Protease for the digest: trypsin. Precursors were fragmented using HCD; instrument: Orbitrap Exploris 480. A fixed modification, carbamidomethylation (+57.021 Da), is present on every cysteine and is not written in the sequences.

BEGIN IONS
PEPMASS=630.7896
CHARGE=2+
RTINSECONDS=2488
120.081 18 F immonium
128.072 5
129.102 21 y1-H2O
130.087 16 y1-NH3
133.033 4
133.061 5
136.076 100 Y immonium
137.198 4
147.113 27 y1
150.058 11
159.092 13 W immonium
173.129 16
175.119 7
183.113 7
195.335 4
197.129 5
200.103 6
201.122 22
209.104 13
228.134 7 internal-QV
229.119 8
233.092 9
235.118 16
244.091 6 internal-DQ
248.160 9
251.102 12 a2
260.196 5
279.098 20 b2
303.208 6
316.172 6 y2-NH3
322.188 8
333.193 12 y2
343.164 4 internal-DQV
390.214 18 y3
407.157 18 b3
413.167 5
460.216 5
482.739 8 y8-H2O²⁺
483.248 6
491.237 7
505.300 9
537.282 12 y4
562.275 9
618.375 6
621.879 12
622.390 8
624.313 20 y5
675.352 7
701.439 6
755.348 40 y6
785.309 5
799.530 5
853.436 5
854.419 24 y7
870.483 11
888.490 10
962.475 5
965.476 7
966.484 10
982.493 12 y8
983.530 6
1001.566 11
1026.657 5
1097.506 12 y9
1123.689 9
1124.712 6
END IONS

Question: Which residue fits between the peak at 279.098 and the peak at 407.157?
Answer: That is a gap of 128.059, so it matches glutamine (Q) (residue mass 128.059).

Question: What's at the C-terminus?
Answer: K, lysine.

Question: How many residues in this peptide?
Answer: A total of 10 residues.

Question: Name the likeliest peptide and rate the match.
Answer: YDQVMSFGWK [99%]

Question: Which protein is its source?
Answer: NADH-quinone oxidoreductase subunit H (nuoH, P0AFD5, Escherichia coli), residues 294 to 303.

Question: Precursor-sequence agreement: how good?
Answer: The calculated value is m/z 630.7895, and the resulting error is +0.1 ppm.

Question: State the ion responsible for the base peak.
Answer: The ion Y immonium accounts for m/z 136.076: the immonium ion of tyrosine.